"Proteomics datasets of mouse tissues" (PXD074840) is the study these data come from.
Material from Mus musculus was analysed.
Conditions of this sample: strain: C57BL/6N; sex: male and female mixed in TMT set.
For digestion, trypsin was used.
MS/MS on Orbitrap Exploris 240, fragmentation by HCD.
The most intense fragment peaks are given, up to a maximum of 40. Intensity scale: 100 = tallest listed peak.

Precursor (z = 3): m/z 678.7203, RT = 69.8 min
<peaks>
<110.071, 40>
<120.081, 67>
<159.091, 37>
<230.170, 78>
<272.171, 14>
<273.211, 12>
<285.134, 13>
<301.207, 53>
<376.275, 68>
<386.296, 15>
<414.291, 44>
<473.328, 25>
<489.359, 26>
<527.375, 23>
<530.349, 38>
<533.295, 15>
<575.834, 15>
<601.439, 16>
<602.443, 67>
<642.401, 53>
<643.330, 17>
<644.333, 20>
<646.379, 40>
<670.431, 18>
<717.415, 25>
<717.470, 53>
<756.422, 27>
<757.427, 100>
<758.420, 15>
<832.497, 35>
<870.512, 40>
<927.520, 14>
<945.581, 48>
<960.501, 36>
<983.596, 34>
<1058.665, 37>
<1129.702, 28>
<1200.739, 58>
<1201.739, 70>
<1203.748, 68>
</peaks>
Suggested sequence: (tmt)-MTALAQDFAVNLGPK(tmt)
Est. probability: 0.99
Matched intensity: 26%
Bonds covered: 7 of 14
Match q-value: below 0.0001
Protein: Carnitine O-palmitoyltransferase 1, liver isoform (Cpt1a, P97742)
Position in protein: 202-216
Species: Mus musculus
Measured neutral mass: 2033.139 Da
Identified fragments:
y(1) +K(tmt) 376.275
y(2) +P 473.328
y(3) +G 530.349
b(3) +(tmt)-MTA 533.295
b(4) +L 646.379
b(5) +A 717.415
b(7) +QD 960.501
immonium F 120.081
intact tag 230.170